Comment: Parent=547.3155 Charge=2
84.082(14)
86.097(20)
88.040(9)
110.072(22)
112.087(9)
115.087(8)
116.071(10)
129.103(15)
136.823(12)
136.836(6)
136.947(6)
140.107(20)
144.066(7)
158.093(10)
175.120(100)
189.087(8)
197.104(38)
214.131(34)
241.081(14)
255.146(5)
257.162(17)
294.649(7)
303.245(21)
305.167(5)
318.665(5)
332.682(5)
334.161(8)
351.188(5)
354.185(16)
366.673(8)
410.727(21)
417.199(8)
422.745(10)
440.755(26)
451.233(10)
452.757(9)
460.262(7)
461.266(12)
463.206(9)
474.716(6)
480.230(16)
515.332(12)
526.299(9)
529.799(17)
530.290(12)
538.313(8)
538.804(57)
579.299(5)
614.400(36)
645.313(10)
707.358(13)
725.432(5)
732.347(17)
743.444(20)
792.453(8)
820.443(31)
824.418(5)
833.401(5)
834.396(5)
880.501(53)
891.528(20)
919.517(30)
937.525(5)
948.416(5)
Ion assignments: y1+ at 175.120 | y5+ at 515.332 | y6+ at 614.400 | y7+ at 743.444 | y8+ at 880.501 | y8++ at 440.755 | b2+ at 214.131 | b3+ at 351.188 | b4+ at 480.230 | b5+ at 579.299 | b6++ at 318.665 | b7+ at 707.358 | b7++ at 354.185 | b8+ at 820.443 | b8++ at 410.727 | b9+ at 919.517 | b9++ at 460.262 | y1-NH3+ at 158.093 | y2-NH3+ at 257.162 | y7-H2O+ at 725.432 | b2-NH3+ at 197.104 | b3-NH3+ at 334.161 | b4-NH3+ at 463.206 | a8+ at 792.453 | p-H2O++ at 538.313 | p-NH3++ at 538.804 | imm. L/I at 86.097 | imm. H at 110.072 | imm. R-NH3 at 112.087
Ranking: {"GRHEVGALVR": 0.99}
Modifications: none
Molecular formula: C46H80N18O13
Monoisotopic mass: 1092.6152 Da
Precursor mass error: +1.1 ppm
Matched intensity: 65%
Bonds covered: 8 of 9
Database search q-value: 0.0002
Organism: Homo sapiens
Precursor neutral mass: 1092.616 Da
Residues the ladder does not order: G1-R2

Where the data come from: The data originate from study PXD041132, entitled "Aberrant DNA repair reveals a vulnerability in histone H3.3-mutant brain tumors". The material is from Homo sapiens. Sample details: strain: U2OS; material: cells (histone gel bands from total extract). Cleaved with trypsin. Acquisition details: instrument Q Exactive HF, fragmentation HCD.